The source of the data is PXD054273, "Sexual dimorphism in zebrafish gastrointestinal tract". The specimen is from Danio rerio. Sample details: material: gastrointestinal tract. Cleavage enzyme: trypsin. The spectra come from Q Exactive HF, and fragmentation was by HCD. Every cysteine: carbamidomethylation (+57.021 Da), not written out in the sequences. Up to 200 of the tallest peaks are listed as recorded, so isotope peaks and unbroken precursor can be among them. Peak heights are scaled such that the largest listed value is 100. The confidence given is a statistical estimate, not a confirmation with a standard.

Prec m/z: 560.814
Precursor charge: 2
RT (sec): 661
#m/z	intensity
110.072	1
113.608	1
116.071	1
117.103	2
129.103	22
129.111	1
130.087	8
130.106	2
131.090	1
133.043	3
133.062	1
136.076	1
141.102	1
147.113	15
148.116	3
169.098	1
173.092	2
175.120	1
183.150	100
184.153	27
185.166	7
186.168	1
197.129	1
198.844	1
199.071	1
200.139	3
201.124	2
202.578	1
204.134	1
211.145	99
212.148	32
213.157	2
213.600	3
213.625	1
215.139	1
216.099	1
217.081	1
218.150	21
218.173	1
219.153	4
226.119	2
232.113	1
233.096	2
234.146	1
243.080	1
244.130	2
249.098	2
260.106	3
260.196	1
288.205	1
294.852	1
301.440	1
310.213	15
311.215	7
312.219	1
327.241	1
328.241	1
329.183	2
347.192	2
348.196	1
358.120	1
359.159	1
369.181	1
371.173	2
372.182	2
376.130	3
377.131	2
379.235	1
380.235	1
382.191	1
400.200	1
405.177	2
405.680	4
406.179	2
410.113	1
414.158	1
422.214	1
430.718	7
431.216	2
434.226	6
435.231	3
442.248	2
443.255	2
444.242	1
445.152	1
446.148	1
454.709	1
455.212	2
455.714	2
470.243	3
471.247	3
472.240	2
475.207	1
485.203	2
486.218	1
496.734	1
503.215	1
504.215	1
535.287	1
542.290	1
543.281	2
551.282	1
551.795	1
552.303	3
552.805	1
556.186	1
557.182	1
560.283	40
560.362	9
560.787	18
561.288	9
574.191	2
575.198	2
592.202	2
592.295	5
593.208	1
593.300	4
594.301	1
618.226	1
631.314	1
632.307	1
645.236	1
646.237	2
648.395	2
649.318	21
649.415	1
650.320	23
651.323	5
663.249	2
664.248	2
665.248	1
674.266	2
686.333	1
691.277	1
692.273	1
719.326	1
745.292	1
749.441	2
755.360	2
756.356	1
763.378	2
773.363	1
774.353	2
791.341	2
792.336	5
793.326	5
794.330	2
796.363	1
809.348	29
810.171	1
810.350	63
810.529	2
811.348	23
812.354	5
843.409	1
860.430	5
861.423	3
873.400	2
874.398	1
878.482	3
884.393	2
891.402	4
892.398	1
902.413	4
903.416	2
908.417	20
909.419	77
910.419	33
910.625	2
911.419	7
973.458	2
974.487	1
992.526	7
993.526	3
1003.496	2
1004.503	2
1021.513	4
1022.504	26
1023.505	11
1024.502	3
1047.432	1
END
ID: KNETLSSTLK
Confidence in the match: 85%
PTMs: none
Elemental formula: C47H85N13O18
Monoisotopic mass: 1119.6136 Da
Explained intensity: 7%
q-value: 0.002
Source protein: Glutamine--tRNA ligase (qars1, A0AB13AB14)
Taxon: Danio rerio
Measured neutral mass: 1119.613 Da
Peptide ends: one end was not made by the enzyme
Stretches of unproven order: L5-T8
Marked peaks: 129.10: y_1-H2O; 130.09: y_1-NH3; 130.11: y_1-H2O isotope; 131.09: y_1-NH3 isotope; 147.11: y_1; 148.12: y_1 isotope; 226.12: b_2-NH3; 260.20: y_2; 372.18: b_3; 422.21: b_8-H2O^2+; 552.30: precursor-NH3^2+; 552.81: precursor-NH3^2+ isotope; 648.40: y_6; 749.44: y_7; 878.48: y_8; 992.53: y_9; 993.53: y_9 isotope